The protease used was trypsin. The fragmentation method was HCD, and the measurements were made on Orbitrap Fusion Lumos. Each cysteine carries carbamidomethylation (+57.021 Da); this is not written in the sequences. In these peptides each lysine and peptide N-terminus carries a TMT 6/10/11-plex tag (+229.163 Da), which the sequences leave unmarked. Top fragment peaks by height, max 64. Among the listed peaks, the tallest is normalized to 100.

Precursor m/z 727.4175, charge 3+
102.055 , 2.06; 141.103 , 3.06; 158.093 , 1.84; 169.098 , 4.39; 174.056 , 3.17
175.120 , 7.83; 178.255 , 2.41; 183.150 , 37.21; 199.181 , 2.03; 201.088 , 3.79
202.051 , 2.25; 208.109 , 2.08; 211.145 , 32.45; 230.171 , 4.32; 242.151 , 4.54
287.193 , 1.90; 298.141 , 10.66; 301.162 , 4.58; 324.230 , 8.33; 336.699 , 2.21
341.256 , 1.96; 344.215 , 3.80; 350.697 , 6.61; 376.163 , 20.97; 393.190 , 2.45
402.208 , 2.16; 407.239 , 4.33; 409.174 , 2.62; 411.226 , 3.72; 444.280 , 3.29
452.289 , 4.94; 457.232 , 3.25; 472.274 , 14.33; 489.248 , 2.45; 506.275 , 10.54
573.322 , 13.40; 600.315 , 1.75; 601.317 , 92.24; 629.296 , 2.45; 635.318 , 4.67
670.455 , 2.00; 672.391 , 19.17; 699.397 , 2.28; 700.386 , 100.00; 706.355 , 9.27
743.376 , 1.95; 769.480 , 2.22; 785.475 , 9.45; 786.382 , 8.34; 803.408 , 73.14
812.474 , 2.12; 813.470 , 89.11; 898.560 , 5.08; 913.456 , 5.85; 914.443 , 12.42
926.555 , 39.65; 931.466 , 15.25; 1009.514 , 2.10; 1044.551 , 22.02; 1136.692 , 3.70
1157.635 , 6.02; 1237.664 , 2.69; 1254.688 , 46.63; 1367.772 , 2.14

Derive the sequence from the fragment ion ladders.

For the precursor at m/z 727.4175 in charge state 3+, the neutral mass is 2179.231 Da.

y ladder from the C-terminus, baseline water + proton = 19.018:
y1 175.120: +156.102 = R
y? 393.190: +218.070 = a gap consistent with A + M(+15.99), or M + S
y? 506.275: +113.085 = L/I
y? 635.318: +129.043 = E
y? 706.355: +71.037 = A
y? 803.408: +97.053 = P
y? 931.466: +128.058 = Q
y? 1044.551: +113.085 = L/I
y? 1157.635: +113.084 = L/I
y? 1254.688: +97.053 = P
y? 1367.772: +113.084 = L/I
MH+ minus the last y ion: 812.47 = a stretch of undetermined residues

Take a proton (1.007) as the start and read the b series from the N-terminus:
b1 287.193: +286.186 = G with the terminal +229.16
b2 344.215: +57.022 = G
b3 472.274: +128.059 = Q
b4 601.317: +129.043 = E
b5 700.386: +99.069 = V
b6 813.470: +113.084 = L/I
b7 926.555: +113.085 = L/I
b9 1136.692: +210.137 = a gap consistent with L/I + P

That gives GGQEVLLPLLQPAEL<gap 218.070>R; these steps do not settle the rest. L is written for L/I.

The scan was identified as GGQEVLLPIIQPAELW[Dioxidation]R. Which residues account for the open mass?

W[Dioxidation] accounts for the 218.070 gap (calc. 218.069).
The peptide's calculated mass is 2179.220 Da.

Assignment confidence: 0.90
Identified fragments:
y1 175.120
y2 393.190
y3 506.275
y4 635.318
y5 706.355
y6 803.408
y6(2+) 402.208
y7 931.466
y8 1044.551
y9 1157.635
y10 1254.688
y11 1367.772
b1 287.193
b2 344.215
b3 472.274
b4 601.317
b5 700.386
b6 813.470
b7 926.555
b9 1136.692
y1-NH3 158.093
y2-NH3 376.163
y3-NH3 489.248
y6-NH3 786.382
y7-H2O 913.456
y7-NH3 914.443
y7-H2O(2+) 457.232
y10-NH3 1237.664
a3 444.280
a4 573.322
a5 672.391
a6 785.475
a7 898.560
internal-PA-CO 141.103
internal-PA 169.098
internal-LP-CO 183.150
internal-AE 201.088
internal-LP 211.145
internal-IQ 242.151
internal-PAE 298.141
internal-LLP 324.230
internal-PAEL 411.226
internal-PIIQ 452.289
internal-PAELW[Dioxidation] 629.296
imm E 102.055
intact tag 230.171